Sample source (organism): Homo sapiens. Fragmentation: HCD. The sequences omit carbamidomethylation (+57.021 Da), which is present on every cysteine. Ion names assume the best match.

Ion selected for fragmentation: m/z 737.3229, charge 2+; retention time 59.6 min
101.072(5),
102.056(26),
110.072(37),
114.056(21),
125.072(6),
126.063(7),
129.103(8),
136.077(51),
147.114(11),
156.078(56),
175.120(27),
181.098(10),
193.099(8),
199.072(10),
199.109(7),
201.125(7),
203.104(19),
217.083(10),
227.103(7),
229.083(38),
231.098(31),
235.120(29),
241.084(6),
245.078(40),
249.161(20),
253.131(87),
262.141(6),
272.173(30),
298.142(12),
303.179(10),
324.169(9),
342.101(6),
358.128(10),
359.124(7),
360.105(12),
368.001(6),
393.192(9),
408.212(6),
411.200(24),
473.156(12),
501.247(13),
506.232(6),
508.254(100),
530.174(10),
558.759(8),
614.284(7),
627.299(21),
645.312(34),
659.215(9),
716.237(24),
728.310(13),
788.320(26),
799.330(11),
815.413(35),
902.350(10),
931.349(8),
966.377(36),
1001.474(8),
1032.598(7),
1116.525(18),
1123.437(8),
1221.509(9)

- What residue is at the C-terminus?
  Histidine, H.

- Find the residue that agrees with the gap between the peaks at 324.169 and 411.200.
  It works out to 87.031, which fits serine (S) (residue mass 87.032).

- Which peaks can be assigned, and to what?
  - 156.078: y1 +H
- 253.131: y2 +P
- 324.169: y3 +A
- 411.200: y4 +S
- 508.254: y5 +P
- 645.312: y6 +H
- 815.413: y8 +GI
- 408.212: y8^2
- 1001.474: y10 +GE
- 501.247: y10^2
- 1116.525: y11 +D
- 558.759: y11^2
- 114.056: b1 +[Acetyl]-A
- 229.083: b2 +D
- 358.128: b3 +E
- 473.156: b4 +D
- 530.174: b5 +G
- 659.215: b6 +E
- 716.237: b7 +G
- 966.377: b9 +IH
- 1221.509: b12 +PSA
- 235.120: y2-18
- 393.192: y4-18
- 627.299: y6-18
- 614.284: y12-18^2
- 728.310: precursor-18^2
- 217.083: int. DE-28
- 245.078: int. DE
- 359.124: int. DGEG
- 360.105: int. DED
- 102.056: immonium E
- 110.072: immonium H

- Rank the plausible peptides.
  [Acetyl]-ADEDGEGIHPSAPH - 0.99

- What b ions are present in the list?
  b1, b2, b3, b4, b5, b6, b7, b9 and b12.